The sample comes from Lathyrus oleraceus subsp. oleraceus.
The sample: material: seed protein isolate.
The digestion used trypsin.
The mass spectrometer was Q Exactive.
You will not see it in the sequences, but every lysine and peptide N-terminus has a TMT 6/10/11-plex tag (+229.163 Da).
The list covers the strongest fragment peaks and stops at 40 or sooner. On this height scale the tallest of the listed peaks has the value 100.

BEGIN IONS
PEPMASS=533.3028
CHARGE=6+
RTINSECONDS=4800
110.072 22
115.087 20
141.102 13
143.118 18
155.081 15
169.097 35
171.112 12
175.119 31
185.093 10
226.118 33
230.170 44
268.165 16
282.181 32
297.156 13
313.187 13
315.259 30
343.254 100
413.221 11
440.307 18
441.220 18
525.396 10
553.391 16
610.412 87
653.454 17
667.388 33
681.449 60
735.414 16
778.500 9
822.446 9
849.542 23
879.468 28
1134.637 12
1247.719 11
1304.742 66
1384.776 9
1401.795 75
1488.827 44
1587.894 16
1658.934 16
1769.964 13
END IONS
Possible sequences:
1. LPLGAPALMMSPQAVSPGLVRPDLLHER, probability 99%
Calculated mass: 3193.7671 Da
Error: +1.9 ppm
Bond coverage: 18 of 27
Protein: Oil body-associated protein 2A (KIW84_015179, A0A9D5BQ22)
Organism: Pisum sativum
Neutral mass: 3193.773 Da
Order not shown by the fragments: L8-Q13, V20-R21, P22-D23, H26-E27
Ions assigned: 110.072 imm(H), 141.102 int. AP-CO, 143.118 int. LG-CO, 155.081 int. PG, 169.097 int. AP, 171.112 int. LG, 175.119 y1+, 185.093 int. SP, 226.118 int. PQ, 230.170 whole tag, 268.165 int. PLG, 282.181 int. PAL, 297.156 int. PQA, 315.259 a1+, 343.254 b1+, 413.221 int. PALM, 440.307 b2+, 441.220 y3+, 525.396 a3+, 553.391 b3+, 610.412 b4+, 653.454 a5+, 667.388 y5+, 681.449 b5+, 778.500 b6+, 849.542 b7+, 879.468 y7+, 1134.637 y9+, 1247.719 y10+, 1304.742 y11+, 1384.776 y12-NH3+, 1401.795 y12+, 1488.827 y13+, 1587.894 y14+, 1658.934 y15+, 1769.964 y16-NH3+